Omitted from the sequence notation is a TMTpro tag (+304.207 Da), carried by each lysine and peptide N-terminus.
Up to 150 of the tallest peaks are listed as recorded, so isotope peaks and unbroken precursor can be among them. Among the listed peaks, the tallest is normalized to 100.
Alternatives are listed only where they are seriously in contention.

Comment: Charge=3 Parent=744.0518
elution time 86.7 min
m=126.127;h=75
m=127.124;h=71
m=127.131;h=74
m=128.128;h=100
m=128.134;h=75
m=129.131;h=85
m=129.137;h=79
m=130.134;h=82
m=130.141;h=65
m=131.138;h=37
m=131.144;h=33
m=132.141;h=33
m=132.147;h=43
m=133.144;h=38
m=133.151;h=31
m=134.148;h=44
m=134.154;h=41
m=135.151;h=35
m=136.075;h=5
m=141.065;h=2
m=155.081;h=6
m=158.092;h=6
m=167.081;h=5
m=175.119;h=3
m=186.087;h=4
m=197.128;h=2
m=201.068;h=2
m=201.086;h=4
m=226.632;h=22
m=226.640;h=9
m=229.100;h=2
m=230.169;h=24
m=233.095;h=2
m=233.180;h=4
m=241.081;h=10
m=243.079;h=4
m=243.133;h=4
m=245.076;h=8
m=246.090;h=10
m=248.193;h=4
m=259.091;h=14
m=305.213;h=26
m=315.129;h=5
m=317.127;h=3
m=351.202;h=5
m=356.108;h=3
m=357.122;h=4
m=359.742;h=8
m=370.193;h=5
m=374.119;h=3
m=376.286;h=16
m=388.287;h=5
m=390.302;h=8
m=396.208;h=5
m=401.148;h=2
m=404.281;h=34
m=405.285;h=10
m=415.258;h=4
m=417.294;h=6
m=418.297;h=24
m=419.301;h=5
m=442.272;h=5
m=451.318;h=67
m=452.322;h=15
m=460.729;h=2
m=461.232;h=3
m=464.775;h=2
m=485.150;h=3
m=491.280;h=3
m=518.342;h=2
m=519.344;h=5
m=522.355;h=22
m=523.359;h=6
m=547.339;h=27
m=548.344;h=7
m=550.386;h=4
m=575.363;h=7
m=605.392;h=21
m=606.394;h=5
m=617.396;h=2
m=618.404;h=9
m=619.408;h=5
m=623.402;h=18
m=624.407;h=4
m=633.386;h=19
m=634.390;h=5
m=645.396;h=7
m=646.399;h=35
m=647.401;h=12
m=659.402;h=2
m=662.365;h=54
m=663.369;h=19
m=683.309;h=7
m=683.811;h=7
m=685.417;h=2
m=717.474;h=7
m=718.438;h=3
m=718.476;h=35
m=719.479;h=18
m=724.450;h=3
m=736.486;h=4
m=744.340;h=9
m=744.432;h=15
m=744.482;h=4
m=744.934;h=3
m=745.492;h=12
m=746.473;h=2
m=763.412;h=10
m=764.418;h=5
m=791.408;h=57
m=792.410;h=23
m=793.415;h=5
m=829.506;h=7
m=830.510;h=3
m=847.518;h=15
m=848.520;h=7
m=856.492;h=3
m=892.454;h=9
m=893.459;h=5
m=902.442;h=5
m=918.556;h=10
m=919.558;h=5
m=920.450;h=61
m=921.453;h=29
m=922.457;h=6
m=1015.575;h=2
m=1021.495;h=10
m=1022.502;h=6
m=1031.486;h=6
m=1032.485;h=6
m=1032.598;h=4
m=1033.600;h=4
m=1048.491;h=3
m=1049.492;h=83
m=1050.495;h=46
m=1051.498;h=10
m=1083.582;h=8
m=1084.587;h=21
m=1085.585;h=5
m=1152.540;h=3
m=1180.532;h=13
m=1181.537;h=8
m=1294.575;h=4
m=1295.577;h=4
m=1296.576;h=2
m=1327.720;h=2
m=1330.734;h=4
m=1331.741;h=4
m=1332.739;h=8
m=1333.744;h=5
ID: LEDEEEMNAELTAK, almost certain, 99%
PTMs: only the fixed ones | Formula: C82[13C]14H158N18[15N]4O35S | Precursor mass error: +0.2 ppm | Observed mass: 2229.134 Da
Interpreted peaks: tag reporter (126.127) | tag reporter (127.124) | tag reporter (127.131) | tag reporter (128.128) | tag reporter (128.134) | tag reporter (129.131) | tag reporter (129.137) | tag reporter (130.134) | tag reporter (130.141) | tag reporter (131.138) | tag reporter (131.144) | tag reporter (132.141) | tag reporter (132.147) | tag reporter (133.144) | tag reporter (133.151) | tag reporter (134.148) | tag reporter (134.154) | tag reporter (135.151) | int. NA-CO (158.092) | int. NA (186.087) | int. AE (201.086) | int. EE-H2O (241.081) | int. EL (243.133) | int. ED (245.076) | int. MN (246.090) | int. EE (259.091) | tag ion (305.213) | int. NAE (315.129) | int. MNA (317.127) | int. EDE-H2O (356.108) | y_4-H2O(2+) (359.742) | int. EDE (374.119) | a_1 (390.302) | b_1 (418.297) | b_1 M+1 (419.301) | y_1 (451.318) | y_1 M+1 (452.322) | a_2 (519.344) | y_2 (522.355) | y_2 M+1 (523.359) | b_2 (547.339) | b_2 M+1 (548.344) | y_3-H2O (605.392) | y_3-H2O M+1 (606.394) | y_3 (623.402) | y_3 M+1 (624.407) | b_3 (662.365) | b_3 M+1 (663.369) | y_4-H2O (718.476) | y_4-H2O M+1 (719.479) | y_4 (736.486) | a_4 (763.412) | a_4 M+1 (764.418) | b_4 (791.408) | b_4 M+1 (792.410) | b_4 M+2 (793.415) | y_5-H2O (847.518) | y_5-H2O M+1 (848.520) | a_5 (892.454) | a_5 M+1 (893.459) | b_5-H2O (902.442) | y_6-H2O (918.556) | y_6-H2O M+1 (919.558) | b_5 (920.450) | b_5 M+1 (921.453) | b_5 M+2 (922.457) | a_6 (1021.495) | a_6 M+1 (1022.502) | b_6-H2O (1031.486) | b_6-H2O M+1 (1032.485) | y_7-H2O (1032.598) | y_7-H2O M+1 (1033.600) | b_6 (1049.492) | b_6 M+1 (1050.495) | b_6 M+2 (1051.498) | a_7 (1152.540) | b_7 (1180.532) | b_7 M+1 (1181.537) | b_8 (1294.575) | b_8 M+1 (1295.577) | b_8 M+2 (1296.576)

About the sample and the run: The sample is from Mus musculus. Recorded for this sample: run type: fraction series; material: soleus muscle; fraction: 30. Enzymatic digestion was performed using trypsin. Run on Orbitrap Exploris 480, fragmented with HCD.